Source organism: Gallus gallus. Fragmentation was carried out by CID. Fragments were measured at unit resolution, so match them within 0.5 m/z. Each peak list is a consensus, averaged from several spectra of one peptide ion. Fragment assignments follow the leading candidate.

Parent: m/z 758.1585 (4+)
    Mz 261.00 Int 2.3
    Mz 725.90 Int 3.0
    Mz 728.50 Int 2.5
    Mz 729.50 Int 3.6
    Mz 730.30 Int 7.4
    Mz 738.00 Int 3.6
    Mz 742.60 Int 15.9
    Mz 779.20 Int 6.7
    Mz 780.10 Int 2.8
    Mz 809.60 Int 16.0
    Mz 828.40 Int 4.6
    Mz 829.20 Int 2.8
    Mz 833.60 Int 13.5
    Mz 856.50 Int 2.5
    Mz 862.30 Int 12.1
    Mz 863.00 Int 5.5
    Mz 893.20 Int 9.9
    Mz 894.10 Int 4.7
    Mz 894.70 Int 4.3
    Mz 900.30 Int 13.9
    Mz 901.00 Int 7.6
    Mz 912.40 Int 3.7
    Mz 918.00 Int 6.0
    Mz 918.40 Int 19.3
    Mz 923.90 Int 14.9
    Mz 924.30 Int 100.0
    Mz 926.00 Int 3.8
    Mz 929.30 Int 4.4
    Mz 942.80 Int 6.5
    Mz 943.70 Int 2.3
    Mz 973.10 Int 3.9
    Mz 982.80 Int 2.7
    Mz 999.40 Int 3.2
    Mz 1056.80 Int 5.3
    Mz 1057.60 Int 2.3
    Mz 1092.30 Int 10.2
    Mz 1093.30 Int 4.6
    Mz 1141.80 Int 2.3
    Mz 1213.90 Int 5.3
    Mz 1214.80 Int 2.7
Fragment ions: 779.20 [y14^2], 828.40 [y15^2], 893.20 [y16^2], 942.80 [y17^2], 999.40 [y18^2], 1056.80 [y19^2], 1092.30 [y20^2], 1141.80 [y21^2], 1213.90 [y23^2], 809.60 [y23^3], 833.60 [y24^3], 862.30 [y25^3], 924.30 [y27^3], 261.00 [b2], 918.40 [b10], 730.30 [b8-H2O]
Assignment: LM[Oxidation]ANSAGSVADLVEVGIRVEGLADVIMKR - very strong
Elemental formula: C129H225N37O42S2
Matched intensity: 64%
Bond coverage: 12 of 28
Taxon: Gallus gallus
Residues whose order the peaks leave open: L1-M2, A3-N4, G7-S8, G16-R29